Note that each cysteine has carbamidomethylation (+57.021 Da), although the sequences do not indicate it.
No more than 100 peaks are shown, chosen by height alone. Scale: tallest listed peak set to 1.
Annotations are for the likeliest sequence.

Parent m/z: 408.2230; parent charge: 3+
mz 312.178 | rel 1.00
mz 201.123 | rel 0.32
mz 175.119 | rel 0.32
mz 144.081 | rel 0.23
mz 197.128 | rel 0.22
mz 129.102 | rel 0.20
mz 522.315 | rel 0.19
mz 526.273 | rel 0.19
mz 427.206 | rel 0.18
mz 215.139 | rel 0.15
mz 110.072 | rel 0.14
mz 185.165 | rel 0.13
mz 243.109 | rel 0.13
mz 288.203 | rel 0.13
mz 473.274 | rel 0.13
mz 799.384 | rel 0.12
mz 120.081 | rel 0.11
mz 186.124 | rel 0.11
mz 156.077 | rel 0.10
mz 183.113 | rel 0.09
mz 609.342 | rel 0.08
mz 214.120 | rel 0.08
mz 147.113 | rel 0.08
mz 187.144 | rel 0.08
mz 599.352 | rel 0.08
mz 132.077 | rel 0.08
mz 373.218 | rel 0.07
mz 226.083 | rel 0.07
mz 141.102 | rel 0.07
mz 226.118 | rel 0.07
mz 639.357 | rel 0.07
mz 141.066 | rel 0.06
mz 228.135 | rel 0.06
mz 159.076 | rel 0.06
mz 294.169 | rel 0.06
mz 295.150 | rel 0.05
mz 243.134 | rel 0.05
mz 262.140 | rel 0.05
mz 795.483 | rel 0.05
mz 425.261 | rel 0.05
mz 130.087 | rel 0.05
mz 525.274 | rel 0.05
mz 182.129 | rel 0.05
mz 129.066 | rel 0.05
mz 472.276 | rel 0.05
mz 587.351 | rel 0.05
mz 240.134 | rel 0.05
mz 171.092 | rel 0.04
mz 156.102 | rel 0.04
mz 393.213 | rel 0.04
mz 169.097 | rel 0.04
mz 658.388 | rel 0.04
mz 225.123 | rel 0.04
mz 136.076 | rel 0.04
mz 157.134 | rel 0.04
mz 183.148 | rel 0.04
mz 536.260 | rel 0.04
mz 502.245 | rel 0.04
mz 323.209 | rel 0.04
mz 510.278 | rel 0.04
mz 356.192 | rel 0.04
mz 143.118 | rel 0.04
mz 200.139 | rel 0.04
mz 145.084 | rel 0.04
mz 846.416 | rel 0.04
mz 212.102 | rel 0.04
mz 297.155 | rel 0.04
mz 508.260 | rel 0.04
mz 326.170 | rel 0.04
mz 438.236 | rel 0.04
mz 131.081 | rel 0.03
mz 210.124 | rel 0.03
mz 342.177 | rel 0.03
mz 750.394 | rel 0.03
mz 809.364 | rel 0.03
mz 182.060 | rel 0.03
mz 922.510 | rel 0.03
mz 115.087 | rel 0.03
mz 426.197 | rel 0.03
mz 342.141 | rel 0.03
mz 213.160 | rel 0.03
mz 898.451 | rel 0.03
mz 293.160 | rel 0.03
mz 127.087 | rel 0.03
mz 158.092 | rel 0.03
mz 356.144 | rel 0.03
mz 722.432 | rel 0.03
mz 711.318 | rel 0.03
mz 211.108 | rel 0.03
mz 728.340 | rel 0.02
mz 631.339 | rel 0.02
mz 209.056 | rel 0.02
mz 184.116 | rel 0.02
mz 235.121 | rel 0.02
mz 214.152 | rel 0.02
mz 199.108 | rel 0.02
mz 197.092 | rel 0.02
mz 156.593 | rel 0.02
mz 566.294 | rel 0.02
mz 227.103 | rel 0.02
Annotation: y1 +R at 175.119, y2 +H at 312.178, y2++ at 156.593, y3 +N[Deamidated] at 427.206, y4 +V at 526.273, y5 +I at 639.357, b2 +EL at 243.134, y1-NH3 at 158.092, y2-H2O at 294.169, y2-NH3 at 295.150, y4-H2O at 508.260, y6-NH3 at 750.394, b2-H2O at 225.123, b4-H2O at 438.236, b5-H2O at 566.294, a2 at 215.139, int. VNQ at 342.177, int. NQI at 356.192, immonium H at 110.072
Best match: ELVNQIVN[Deamidated]HR
Posterior probability: 0.99
Competing matches: none
Elemental formula: C52H87N17O17 | Matched intensity: 33% | Backbone bonds with an ion: 6 of 9 | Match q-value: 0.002 | Measured neutral mass: 1221.647 Da | Order not fixed by the main ion series: E1-L2, V3-Q5

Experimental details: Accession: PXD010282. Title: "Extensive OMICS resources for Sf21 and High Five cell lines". Species in the dataset: Spodoptera frugiperda and Trichoplusia ni. Recorded for this sample: strain: Sf21; material: cells; extract: tryptic peptides, high pH reversed-phase prefractionated; method: MaxQuant Andromeda peak list, HCD FTMS. Protein digestion was performed with trypsin. Note that fragments of known charge are reported as if singly charged.